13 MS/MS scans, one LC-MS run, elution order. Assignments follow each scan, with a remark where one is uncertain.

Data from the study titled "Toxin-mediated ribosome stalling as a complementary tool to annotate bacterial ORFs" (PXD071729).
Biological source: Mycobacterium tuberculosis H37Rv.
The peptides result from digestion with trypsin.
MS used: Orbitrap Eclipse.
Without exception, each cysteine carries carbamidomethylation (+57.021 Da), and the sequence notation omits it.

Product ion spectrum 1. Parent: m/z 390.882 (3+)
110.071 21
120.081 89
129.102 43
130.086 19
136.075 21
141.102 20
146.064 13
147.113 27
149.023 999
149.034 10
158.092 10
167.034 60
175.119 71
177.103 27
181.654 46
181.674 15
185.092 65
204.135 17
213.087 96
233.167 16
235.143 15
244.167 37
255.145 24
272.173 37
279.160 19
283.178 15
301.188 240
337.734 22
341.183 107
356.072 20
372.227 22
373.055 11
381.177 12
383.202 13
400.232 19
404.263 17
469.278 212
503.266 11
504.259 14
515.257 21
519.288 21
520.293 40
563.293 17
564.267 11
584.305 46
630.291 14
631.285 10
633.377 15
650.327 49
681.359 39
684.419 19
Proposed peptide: KVLAGADDQPR as its M+1 isotope
Assignment confidence: fairly confident, 85%
Also possible: nothing close
Protein's organism: Mycobacterium tuberculosis
Identified fragments: 175.119 [y1]; 272.173 [y2]; 400.232 [y3]; 515.257 [y4]; 630.291 [y5]; 158.092 [y1-NH3]; 255.145 [y2-NH3]; 383.202 [y3-NH3]

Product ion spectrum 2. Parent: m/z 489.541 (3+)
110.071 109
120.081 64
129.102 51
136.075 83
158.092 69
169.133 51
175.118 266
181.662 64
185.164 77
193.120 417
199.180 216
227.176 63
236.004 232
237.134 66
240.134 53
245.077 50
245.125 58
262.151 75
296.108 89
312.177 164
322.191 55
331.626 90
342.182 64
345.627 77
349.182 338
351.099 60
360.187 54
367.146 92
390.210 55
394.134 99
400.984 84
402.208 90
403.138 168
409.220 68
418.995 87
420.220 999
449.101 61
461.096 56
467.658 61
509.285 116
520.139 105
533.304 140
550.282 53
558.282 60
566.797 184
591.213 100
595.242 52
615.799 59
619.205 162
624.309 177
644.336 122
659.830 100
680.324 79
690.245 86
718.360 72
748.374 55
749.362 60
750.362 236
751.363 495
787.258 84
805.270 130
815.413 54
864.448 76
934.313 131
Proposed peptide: DGHDAVADEIASSR with an aluminium ion in place of three protons (+23.958 Da) (unlocalised)
Assignment confidence: fairly confident, 90%
Also possible: nothing close
Protein's organism: Mycobacterium tuberculosis
Identified fragments: 175.118 [y1]; 262.151 [y2]; 349.182 [y3]; 420.220 [y4]; 533.304 [y5]; 449.101 [b4]; 520.139 [b5]; 619.205 [b6]; 690.245 [b7]; 345.627 [b7^2]; 805.270 [b8]; 403.138 [b8^2]; 934.313 [b9]; 467.658 [b9^2]; 158.092 [y1-NH3]; 245.125 [y2-NH3]; 402.208 [y4-H2O]; 644.336 [y6-H2O]; 787.258 [b8-H2O]; 394.134 [b8-H2O^2]; 591.213 [a6]; 245.077 [internal DE]; 110.071 [imm. H]

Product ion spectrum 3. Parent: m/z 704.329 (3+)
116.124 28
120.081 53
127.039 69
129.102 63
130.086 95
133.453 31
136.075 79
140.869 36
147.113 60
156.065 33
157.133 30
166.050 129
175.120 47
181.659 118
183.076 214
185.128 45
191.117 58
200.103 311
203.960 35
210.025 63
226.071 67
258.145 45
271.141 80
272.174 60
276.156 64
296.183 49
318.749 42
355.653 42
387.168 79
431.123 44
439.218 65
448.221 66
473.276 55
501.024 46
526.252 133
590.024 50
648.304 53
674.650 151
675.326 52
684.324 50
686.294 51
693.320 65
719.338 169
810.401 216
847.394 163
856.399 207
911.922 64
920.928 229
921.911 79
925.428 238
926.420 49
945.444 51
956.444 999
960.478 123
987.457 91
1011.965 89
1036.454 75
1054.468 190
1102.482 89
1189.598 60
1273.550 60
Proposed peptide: AQAECDRLIEN(deam)GNISYEK
Assignment confidence: confident, 99%
Also possible: nothing close
Protein's organism: Mycobacterium tuberculosis
Identified fragments: 147.113 [y1]; 276.156 [y2]; 439.218 [y3]; 526.252 [y4]; 810.401 [y7]; 925.428 [y8]; 1054.468 [y9]; 856.399 [y14^2]; 920.928 [y15^2]; 956.444 [y16^2]; 200.103 [b2]; 271.141 [b3]; 129.102 [y1-H2O]; 130.086 [y1-NH3]; 258.145 [y2-H2O]; 1036.454 [y9-H2O]; 847.394 [y14-H2O^2]; 911.922 [y15-H2O^2]; 1011.965 [y17-NH3^2]; 183.076 [b2-NH3]; 926.420 [b8-H2O]; 136.075 [imm. Y]

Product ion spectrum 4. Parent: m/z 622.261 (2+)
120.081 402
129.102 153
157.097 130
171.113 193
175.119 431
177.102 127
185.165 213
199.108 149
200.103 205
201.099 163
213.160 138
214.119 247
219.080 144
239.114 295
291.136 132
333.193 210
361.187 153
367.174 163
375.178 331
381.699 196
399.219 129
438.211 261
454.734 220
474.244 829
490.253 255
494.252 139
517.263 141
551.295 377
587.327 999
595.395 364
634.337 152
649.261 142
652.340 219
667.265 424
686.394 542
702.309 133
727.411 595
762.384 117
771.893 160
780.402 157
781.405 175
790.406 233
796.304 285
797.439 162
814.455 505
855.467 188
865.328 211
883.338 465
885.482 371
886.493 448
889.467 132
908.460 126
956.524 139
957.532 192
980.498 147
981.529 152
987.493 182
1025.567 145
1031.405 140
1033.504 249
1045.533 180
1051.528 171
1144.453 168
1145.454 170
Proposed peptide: VGGFSEGGCW(diox)R
Assignment confidence: fairly confident, 85%
Also possible: nothing close
Protein's organism: Mycobacterium tuberculosis
Identified fragments: 175.119 [y1]; 667.265 [y5]; 796.304 [y6]; 883.338 [y7]; 1144.453 [y10]; 157.097 [b2]; 214.119 [b3]; 361.187 [b4]; 375.178 [y2-H2O]; 865.328 [y7-H2O]; 129.102 [a2]; 333.193 [a4]; 120.081 [imm. F]; 1145.454 [y10+i]

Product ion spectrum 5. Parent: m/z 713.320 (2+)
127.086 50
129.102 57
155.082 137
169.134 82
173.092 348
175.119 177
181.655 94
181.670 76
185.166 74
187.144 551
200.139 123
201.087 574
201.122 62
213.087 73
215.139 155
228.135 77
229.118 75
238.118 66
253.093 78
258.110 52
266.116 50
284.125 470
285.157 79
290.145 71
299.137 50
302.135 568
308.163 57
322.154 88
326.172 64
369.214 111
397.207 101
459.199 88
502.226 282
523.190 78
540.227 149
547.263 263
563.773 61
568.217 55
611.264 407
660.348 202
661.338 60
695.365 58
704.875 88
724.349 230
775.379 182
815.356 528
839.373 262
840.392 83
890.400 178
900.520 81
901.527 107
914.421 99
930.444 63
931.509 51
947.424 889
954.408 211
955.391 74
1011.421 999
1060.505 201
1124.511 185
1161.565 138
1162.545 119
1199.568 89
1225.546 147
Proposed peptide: AETLGDDIAW(diox)M(ox)R
Assignment confidence: fairly confident, 90%
Also possible: nothing close
Protein's organism: Mycobacterium tuberculosis
Identified fragments: 175.119 [y1]; 322.154 [y2]; 540.227 [y3]; 611.264 [y4]; 724.349 [y5]; 839.373 [y6]; 954.408 [y7]; 1011.421 [y8]; 1124.511 [y9]; 1225.546 [y10]; 201.087 [b2]; 302.135 [b3]; 523.190 [y3-NH3]; 547.263 [y4-CH4SO]; 660.348 [y5-CH4SO]; 775.379 [y6-CH4SO]; 890.400 [y7-CH4SO]; 947.424 [y8-CH4SO]; 1060.505 [y9-CH4SO]; 284.125 [b3-H2O]; 397.207 [b4-H2O]; 173.092 [a2]; 187.144 [internal TL-CO]; 201.122 [internal DI-CO]; 215.139 [internal TL]; 229.118 [internal DI]

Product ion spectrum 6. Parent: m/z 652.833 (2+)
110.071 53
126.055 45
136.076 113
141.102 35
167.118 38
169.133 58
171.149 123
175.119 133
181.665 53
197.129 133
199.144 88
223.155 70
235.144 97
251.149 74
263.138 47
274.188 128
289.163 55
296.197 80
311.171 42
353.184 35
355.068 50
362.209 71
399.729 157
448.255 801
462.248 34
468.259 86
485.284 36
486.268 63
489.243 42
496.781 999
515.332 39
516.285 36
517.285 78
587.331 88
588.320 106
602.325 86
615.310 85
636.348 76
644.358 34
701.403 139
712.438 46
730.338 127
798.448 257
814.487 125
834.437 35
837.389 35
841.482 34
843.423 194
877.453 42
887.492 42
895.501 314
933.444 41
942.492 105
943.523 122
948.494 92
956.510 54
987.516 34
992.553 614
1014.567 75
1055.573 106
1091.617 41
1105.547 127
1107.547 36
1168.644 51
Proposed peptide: ADGIASNTLW(kyn)PR
Assignment confidence: doubtful, 30%
Also possible: nothing close
Identified fragments: 175.119 [y1]; 462.248 [y3]; 877.453 [y7]; 948.494 [y8]; 730.338 [b8]; 843.423 [b9]

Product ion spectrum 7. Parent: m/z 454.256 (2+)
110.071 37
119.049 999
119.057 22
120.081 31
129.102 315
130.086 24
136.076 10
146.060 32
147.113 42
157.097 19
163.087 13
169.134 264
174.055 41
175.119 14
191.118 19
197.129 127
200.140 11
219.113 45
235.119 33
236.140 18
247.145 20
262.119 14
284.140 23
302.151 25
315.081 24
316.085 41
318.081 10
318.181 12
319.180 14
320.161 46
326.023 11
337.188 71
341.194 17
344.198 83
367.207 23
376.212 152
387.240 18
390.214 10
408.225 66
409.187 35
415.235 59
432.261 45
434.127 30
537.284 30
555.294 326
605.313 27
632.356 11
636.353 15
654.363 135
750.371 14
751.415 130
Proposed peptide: GVPVFAW(kyn)K
Assignment confidence: fairly confident, 90%
Also possible: nothing close
Protein's organism: Mycobacterium tuberculosis
Identified fragments: 147.113 [y1]; 337.188 [y2]; 408.225 [y3]; 555.294 [y4]; 654.363 [y5]; 751.415 [y6]; 376.212 [y6^2]; 157.097 [b2]; 130.086 [y1-NH3]; 319.180 [y2-H2O]; 320.161 [y2-NH3]; 390.214 [y3-H2O]; 537.284 [y4-H2O]; 236.140 [b3-H2O]; 129.102 [a2]; 318.181 [internal VFA]; 344.198 [internal PVF]; 409.187 [internal FAW(kyn)]; 415.235 [internal PVFA]; 605.313 [internal PVFAW(kyn)]; 120.081 [imm. F]

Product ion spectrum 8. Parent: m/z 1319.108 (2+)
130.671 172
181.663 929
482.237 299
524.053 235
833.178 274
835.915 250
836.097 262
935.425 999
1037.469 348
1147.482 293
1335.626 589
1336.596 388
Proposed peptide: VLASLSDDEWNAPTTTPSGPDSYGR as its M+1 isotope
Assignment confidence: tentative, 55%
Also possible: nothing close
Identified fragments: 482.237 [y4]; 935.425 [y9]; 1335.626 [y13]

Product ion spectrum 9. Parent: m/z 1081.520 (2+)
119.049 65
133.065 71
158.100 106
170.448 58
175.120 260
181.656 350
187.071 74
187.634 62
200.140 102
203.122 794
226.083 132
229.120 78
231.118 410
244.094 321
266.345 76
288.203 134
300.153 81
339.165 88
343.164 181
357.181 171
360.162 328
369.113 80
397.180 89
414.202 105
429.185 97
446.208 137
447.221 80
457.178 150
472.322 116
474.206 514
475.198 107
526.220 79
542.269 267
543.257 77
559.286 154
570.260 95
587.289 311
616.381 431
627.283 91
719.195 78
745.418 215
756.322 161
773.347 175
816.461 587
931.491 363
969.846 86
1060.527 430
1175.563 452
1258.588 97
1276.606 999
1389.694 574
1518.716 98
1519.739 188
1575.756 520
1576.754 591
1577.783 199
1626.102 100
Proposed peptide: MVENIGELTDEDAEGSALLR
Assignment confidence: confident, 99%
Also possible: nothing close
Protein's organism: Mycobacterium tuberculosis
Specificity: one end was not made by the enzyme
Identified fragments: 175.120 [y1]; 288.203 [y2]; 472.322 [y4]; 616.381 [y6]; 745.418 [y7]; 816.461 [y8]; 931.491 [y9]; 1060.527 [y10]; 1175.563 [y11]; 1276.606 [y12]; 1389.694 [y13]; 1518.716 [y14]; 1575.756 [y15]; 231.118 [b2]; 360.162 [b3]; 474.206 [b4]; 587.289 [b5]; 773.347 [b7]; 1258.588 [y12-H2O]; 457.178 [b4-NH3]; 570.260 [b5-NH3]; 627.283 [b6-NH3]; 756.322 [b7-NH3]; 203.122 [a2]; 446.208 [a4]; 187.071 [internal GE]; 226.083 [internal EN-H2O]; 229.120 [internal VE]; 244.094 [internal EN]; 343.164 [internal VEN]; 357.181 [internal ENI]; 414.202 [internal ENIG]; 1576.754 [y15+i]

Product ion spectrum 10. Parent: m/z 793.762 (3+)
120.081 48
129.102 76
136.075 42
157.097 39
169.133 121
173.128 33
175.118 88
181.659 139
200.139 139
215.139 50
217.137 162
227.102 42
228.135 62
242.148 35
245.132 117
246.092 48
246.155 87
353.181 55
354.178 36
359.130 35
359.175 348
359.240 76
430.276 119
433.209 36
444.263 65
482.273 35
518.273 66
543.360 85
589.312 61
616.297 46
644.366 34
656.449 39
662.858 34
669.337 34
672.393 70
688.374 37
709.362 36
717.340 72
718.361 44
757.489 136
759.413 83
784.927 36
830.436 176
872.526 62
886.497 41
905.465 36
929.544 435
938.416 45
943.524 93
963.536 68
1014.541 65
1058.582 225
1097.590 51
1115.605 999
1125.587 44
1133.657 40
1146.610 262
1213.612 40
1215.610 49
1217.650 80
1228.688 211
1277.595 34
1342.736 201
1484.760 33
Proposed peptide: QTVIAGPPEQVDTVIAAVATQNR as its M+1 isotope
Assignment confidence: fairly confident, 85%
Also possible: nothing close
Protein's organism: Mycobacterium tuberculosis
Identified fragments: 175.118 [y1]; 518.273 [y4]; 589.312 [y5]; 688.374 [y6]; 759.413 [y7]; 830.436 [y8]; 943.524 [y9]; 1125.587 [y22^2]

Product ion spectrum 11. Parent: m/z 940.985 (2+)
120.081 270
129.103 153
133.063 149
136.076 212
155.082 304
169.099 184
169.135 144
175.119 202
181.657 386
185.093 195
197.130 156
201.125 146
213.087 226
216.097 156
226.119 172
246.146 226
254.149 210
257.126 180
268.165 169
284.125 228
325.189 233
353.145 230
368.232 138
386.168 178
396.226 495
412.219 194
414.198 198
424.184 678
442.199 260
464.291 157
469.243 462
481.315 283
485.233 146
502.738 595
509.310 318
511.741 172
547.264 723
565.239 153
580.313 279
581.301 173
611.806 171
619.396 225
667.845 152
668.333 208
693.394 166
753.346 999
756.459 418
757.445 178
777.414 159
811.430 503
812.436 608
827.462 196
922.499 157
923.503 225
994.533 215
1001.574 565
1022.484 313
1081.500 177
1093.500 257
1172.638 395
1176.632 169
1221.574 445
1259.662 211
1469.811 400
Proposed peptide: DPASAPDVPTAAQLTSLLN
Assignment confidence: confident, 98%
Also possible: nothing close
Protein's organism: Mycobacterium tuberculosis
Specificity: one end was not made by the enzyme
Identified fragments: 133.063 [y1]; 246.146 [y2]; 213.087 [b2]; 284.125 [b3]; 442.199 [b5]; 753.346 [b8]; 1022.484 [b11]; 1093.500 [b12]; 1221.574 [b13]; 353.145 [b4-H2O]; 424.184 [b5-H2O]; 185.093 [a2]; 414.198 [a5]; 469.243 [internal PTAAQ]

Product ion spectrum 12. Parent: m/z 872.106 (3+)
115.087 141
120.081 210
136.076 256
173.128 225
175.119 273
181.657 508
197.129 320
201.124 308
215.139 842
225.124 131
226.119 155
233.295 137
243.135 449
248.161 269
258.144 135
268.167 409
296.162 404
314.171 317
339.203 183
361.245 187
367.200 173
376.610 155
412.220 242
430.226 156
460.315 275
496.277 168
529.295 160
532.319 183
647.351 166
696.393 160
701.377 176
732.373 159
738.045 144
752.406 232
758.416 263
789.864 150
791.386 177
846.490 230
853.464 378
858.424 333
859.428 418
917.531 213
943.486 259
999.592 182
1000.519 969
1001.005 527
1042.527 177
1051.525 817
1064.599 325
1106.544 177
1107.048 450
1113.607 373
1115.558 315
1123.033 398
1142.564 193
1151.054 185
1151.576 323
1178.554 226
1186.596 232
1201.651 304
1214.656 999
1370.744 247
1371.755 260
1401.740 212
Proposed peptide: ELAAQTDDQQLAEHFASLADVLTK
Assignment confidence: confident, 99%
Also possible: nothing close
Protein's organism: Mycobacterium tuberculosis
Specificity: one end was not made by the enzyme
Identified fragments: 248.161 [y2]; 361.245 [y3]; 460.315 [y4]; 846.490 [y8]; 917.531 [y9]; 1064.599 [y10]; 1201.651 [y11]; 1401.740 [y13]; 701.377 [y13^2]; 943.486 [y17^2]; 1001.005 [y18^2]; 1051.525 [y19^2]; 1115.558 [y20^2]; 1186.596 [y22^2]; 243.135 [b2]; 314.171 [b3]; 1042.527 [y19-H2O^2]; 1106.544 [y20-H2O^2]; 1107.048 [y20-NH3^2]; 1142.564 [y21-NH3^2]; 225.124 [b2-H2O]; 296.162 [b3-H2O]; 367.200 [b4-H2O]; 215.139 [a2]; 173.128 [internal SL-CO]; 201.124 [internal SL]; 120.081 [imm. F]

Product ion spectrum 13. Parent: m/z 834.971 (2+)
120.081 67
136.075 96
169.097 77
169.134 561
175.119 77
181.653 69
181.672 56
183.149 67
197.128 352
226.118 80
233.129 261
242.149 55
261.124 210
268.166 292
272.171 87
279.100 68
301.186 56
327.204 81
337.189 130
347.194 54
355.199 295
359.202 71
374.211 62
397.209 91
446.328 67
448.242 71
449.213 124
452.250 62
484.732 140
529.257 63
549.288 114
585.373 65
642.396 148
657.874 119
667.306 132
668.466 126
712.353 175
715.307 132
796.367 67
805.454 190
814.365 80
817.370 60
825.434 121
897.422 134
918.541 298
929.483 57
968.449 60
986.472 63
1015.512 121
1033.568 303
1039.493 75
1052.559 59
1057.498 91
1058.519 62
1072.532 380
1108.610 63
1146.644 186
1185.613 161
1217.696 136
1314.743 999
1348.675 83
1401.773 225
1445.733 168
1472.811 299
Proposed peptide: PVASPALDLYGLLSPR
Assignment confidence: confident, 99%
Also possible: nothing close
Protein's organism: Mycobacterium tuberculosis
Identified fragments: 175.119 [y1]; 272.171 [y2]; 359.202 [y3]; 585.373 [y5]; 642.396 [y6]; 805.454 [y7]; 918.541 [y8]; 1033.568 [y9]; 1146.644 [y10]; 1217.696 [y11]; 1314.743 [y12]; 657.874 [y12^2]; 1401.773 [y13]; 1472.811 [y14]; 197.128 [b2]; 268.166 [b3]; 355.199 [b4]; 452.250 [b5]; 337.189 [b4-H2O]; 169.134 [a2]; 327.204 [a4]; 169.097 [internal PA]; 397.209 [internal PALD]; 136.075 [imm. Y]